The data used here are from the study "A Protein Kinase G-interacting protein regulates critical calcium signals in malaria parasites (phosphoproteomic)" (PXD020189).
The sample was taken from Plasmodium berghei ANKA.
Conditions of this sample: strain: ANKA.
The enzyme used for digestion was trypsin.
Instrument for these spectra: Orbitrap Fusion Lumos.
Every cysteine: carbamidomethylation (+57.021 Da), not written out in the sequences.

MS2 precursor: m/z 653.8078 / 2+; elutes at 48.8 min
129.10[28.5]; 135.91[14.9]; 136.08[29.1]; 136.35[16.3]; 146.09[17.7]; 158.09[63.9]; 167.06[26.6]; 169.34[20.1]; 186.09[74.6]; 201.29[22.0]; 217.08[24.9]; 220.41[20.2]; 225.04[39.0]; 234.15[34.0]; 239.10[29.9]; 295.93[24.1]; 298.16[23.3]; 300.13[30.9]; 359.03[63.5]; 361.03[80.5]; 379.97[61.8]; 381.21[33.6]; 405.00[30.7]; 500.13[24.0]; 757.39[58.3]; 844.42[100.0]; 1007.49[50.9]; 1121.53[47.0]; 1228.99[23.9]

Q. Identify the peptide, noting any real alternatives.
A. NANYSYNVFSK (99%)

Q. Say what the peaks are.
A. y1-H2O at 129.10, Imm-Y at 136.08, a2 at 158.09, b2 at 186.09, y2 at 234.15, b3 at 300.13, y3 at 381.21, y6 at 757.39, y7 at 844.42, y8 at 1007.49, y9 at 1121.53